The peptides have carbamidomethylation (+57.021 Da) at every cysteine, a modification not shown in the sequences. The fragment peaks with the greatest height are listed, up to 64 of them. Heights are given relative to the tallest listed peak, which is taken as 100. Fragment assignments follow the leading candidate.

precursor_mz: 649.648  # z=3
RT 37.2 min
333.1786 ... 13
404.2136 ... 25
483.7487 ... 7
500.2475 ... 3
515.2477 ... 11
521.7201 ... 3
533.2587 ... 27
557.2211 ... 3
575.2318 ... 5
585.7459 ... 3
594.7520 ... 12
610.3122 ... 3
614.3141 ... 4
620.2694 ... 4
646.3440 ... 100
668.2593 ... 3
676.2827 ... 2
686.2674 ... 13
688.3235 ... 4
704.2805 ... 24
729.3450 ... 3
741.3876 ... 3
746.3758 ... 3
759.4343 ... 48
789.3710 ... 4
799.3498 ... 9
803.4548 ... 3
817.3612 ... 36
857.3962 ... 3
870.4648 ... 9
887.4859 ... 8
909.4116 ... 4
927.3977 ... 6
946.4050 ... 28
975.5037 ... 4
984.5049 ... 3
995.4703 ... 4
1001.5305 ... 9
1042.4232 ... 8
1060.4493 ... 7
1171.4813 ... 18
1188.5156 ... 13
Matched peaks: [(333.1786, "y3 +GEK"), (404.2136, "y4 +A"), (533.2587, "y5 +E"), (646.3440, "y6 +I"), (759.4343, "y7 +I"), (887.4859, "y8 +Q"), (1001.5305, "y9 +N"), (575.2318, "b5"), (704.2805, "b6 +E"), (817.3612, "b7 +L"), (946.4050, "b8 +E"), (1060.4493, "b9 +N"), (1188.5156, "b10 +Q"), (594.7520, "b10++"), (515.2477, "y5-H2O"), (870.4648, "y8-NH3"), (984.5049, "y9-NH3"), (557.2211, "b5-H2O"), (686.2674, "b6-H2O"), (799.3498, "b7-H2O"), (521.7201, "b9-H2O++"), (1171.4813, "b10-NH3"), (585.7459, "b10-H2O++"), (676.2827, "a6"), (789.3710, "a7")]
Proposed peptide: [Acetyl]-SDSDKELENQIIEAGEK [confident, 98%]
Mods: acetylation on the N-terminus | Calculated monoisotopic mass: 1945.9116 Da | Matched intensity: 86% | Order not fixed by the main ion series: S1-K5, G15-K17

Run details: organism=Arabidopsis thaliana. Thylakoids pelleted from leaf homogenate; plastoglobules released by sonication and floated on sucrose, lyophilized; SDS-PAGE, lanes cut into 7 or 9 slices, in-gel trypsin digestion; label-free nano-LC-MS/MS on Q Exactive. Recorded for this sample: strain: Col-0; time: 2.5 weeks growth; medium: soil, 16 hour photoperiod. Proteolysis was carried out with trypsin. These spectra were measured on Q Exactive.